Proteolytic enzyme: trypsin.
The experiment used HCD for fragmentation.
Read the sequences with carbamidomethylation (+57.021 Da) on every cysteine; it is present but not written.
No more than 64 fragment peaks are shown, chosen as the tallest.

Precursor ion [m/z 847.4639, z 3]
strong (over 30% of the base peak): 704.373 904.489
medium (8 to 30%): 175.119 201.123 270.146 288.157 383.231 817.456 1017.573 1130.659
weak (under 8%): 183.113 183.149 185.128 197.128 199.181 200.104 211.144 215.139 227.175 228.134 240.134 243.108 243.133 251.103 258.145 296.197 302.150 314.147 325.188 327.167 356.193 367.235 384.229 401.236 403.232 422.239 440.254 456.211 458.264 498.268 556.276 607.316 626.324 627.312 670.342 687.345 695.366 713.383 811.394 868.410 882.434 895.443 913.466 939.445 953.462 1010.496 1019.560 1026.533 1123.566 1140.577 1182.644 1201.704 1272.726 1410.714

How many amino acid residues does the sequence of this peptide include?
The peptide is 25 residues long.

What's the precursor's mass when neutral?
2539.370 Da, the result of (m/z minus 1.00728) times 3.

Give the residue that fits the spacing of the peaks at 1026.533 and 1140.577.
The two peaks differ by 114.044; this matches asparagine (N), residue mass 114.043.

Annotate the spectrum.
175.119 -> y1, 403.232 -> y3, 607.316 -> y5, 704.373 -> y6, 817.456 -> y7, 904.489 -> y8, 1017.573 -> y9, 1130.659 -> y10, 1201.704 -> y11, 1272.726 -> y12, 201.123 -> b2, 288.157 -> b3, 401.236 -> b4, 458.264 -> b5, 713.383 -> b8, 913.466 -> b10, 1026.533 -> b11, 1140.577 -> b12, 1410.714 -> b15, 687.345 -> y6-17, 183.113 -> b2-18, 270.146 -> b3-18, 383.231 -> b4-18, 440.254 -> b5-18, 695.366 -> b8-18, 895.443 -> b10-18, 1123.566 -> b12-17, 183.149 -> int IP-28, 185.128 -> int AL, 199.181 -> int LL-28, 200.104 -> int QA, 211.144 -> int IP, 215.139 -> int EI-28, 227.175 -> int LL, 228.134 -> int IN, 240.134 -> int SLG-18, 243.108 -> int NQ, 243.133 -> int EI, 258.145 -> int SLG, 302.150 -> int PGF, 314.147 -> int NQA, 327.167 -> int PSAA, 356.193 -> int INQ, 456.211 -> int PSAAE

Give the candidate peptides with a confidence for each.
SLSLGPSAAEINQAALLSIPGFVER
Match confidence: 0.99

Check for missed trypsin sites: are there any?
No missed sites.